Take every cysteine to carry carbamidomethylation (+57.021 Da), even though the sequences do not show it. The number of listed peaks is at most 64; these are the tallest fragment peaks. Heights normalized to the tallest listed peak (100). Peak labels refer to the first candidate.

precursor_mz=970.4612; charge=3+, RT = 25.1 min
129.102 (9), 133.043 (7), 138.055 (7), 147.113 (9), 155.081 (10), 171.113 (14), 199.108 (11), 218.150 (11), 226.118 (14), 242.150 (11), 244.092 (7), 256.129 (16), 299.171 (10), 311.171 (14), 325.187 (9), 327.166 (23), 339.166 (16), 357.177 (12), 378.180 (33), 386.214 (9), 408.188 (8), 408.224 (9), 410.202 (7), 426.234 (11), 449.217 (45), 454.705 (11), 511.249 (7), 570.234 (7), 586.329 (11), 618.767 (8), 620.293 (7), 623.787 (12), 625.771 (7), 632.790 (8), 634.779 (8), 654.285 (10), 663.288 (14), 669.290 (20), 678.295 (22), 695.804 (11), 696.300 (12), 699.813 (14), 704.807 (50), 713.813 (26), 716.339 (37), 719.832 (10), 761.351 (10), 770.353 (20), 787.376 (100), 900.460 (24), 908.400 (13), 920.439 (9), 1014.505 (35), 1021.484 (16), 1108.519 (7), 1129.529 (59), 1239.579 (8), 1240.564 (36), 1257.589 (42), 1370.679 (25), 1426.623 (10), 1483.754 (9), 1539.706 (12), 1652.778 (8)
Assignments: y1-H2O (129.102), immonium C(cam) (133.043), y1 (147.113), internal PG (155.081), a2 (171.113), b2 (199.108), y2 (218.150), internal PGA (226.118), internal LQ (242.150), internal QD (244.092), b3 (256.129), a4 (299.171), internal PGAV (325.187), b4 (327.166), internal AD[Dehydrated]AV (339.166), internal LQD (357.177), y3 (378.180), b5-H2O (408.224), b5 (426.234), y4 (449.217), b9++ (454.705), b10++ (511.249), y12-H2O++ (620.293), b12-H2O++ (625.771), b12++ (634.779), b13-H2O++ (669.290), b13++ (678.295), b14-H2O++ (704.807), b14++ (713.813), y7 (716.339), b15-H2O++ (761.351), b15++ (770.353), y8 (787.376), y9 (900.460), b9 (908.400), y10 (1014.505), b10 (1021.484), b11 (1108.519), y11 (1129.529), y12-H2O (1239.579), y12-NH3 (1240.564), y12 (1257.589), y13 (1370.679), b14 (1426.623), y14 (1483.754), b15 (1539.706), b16 (1652.778)
Assignment: TPGAVNACHLSCSALLQDNIAD[Dehydrated]AVACAK - highly likely, 85%
PTMs: dehydration on D22 | Formula: C120H197N37O41S3 | Theoretical neutral mass: 2908.3630 Da | Cleavages seen: 21 of 27 | Source protein: Lysozyme C (LYZ, P61626) | Location: 88-115 | Organism: Homo sapiens | Order not fixed by the main ion series: T1-P2, N6-H9, D22-V24

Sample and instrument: Sample origin: Homo sapiens. Sample details: material: sputum. Enzymatic digestion was performed using trypsin. Data were collected on Q Exactive HF.